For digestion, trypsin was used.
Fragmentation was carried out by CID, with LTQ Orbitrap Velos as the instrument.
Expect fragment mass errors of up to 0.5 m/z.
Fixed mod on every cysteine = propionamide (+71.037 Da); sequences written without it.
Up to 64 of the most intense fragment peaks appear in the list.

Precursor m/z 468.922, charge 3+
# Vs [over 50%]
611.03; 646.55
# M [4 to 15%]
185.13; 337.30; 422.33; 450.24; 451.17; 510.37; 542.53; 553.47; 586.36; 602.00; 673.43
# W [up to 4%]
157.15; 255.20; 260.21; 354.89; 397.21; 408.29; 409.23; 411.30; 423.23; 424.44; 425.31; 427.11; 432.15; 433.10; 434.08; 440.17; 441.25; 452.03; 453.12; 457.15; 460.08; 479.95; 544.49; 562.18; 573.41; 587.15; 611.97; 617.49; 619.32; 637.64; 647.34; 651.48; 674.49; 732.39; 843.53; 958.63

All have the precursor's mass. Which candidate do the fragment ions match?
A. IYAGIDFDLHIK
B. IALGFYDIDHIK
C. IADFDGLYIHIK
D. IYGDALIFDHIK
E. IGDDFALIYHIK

Pick C, IADFDGLYIHIK. b and y ions matched to peaks: 6 for A, 8 for B, 18 for C, 4 for D and 9 for E.

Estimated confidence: confident
Fragment matches: a2 = 157.15, b2 = 185.13, y5 2+ = 337.30, y3 = 397.21, y7 2+ = 422.33, y4 = 510.37, y9 2+ = 553.47, y10-H2O 2+ = 602.00, y10 2+ = 611.03, b6 = 619.32, y11 2+ = 646.55, y5 = 673.43, y5 isotope = 674.49, b7 = 732.39